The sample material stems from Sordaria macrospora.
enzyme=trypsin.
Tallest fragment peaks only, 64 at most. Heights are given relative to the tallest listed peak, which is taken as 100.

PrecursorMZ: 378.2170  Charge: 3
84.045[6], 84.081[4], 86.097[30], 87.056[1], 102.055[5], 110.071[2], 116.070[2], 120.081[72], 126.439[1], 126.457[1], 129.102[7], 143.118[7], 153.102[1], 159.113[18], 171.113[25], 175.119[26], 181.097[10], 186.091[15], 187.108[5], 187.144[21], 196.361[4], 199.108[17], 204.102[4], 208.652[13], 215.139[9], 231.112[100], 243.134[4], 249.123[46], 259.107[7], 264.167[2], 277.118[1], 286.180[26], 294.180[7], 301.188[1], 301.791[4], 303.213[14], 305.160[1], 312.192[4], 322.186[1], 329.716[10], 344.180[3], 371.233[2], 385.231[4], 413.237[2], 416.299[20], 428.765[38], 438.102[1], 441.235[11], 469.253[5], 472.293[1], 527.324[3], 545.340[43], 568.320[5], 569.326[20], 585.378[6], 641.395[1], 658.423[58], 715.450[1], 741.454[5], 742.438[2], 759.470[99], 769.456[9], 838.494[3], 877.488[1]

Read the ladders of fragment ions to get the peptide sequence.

The precursor m/z of 378.2170 at charge 3+ translates to a neutral mass of 1131.629 Da.

Beginning at water plus a proton (19.018), read the y ions from the C-terminus:
y1 175.119: +156.101 = R
y2 303.213: +128.094 = K
y3 416.299: +113.086 = L/I
y4 545.340: +129.041 = E
y5 658.423: +113.083 = L/I
y6 759.470: +101.047 = T
Last y -> MH+ (whole peptide): 373.17 = an unassigned stretch

Combined: <373.17>TLELKR. These steps give only the mass of each gap. Each L may be isoleucine.

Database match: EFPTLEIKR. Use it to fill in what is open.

EFP weighs 373.164, for the gap of 373.17.
Peptide mass: 1131.629 Da (calculated).

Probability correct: 99%
Ion assignments:
  84.045 immonium E-H2O
  84.081 immonium K-NH3
  86.097 immonium L/I
  102.055 a1
  120.081 immonium F
  171.113 int(PT-CO)
  175.119 y1
  181.097 int(PT-H2O)
  187.144 int(TL-CO)
  199.108 int(PT)
  208.652 y3²⁺
  215.139 int(TL)
  243.134 int(LE)
  249.123 a2
  259.107 b2-H2O
  264.167 y4-H2O²⁺
  277.118 b2
  286.180 y7³⁺
  294.180 int(PTL-H2O)
  303.213 y2
  312.192 int(PTL)
  329.716 y5²⁺
  344.180 int(TLE)
  371.233 y6-H2O²⁺
  416.299 y3
  428.765 y7²⁺
  441.235 int(PTLE)
  527.324 y4-H2O
  545.340 y4
  641.395 y5-NH3
  658.423 y5
  741.454 y6-H2O
  742.438 y6-NH3
  759.470 y6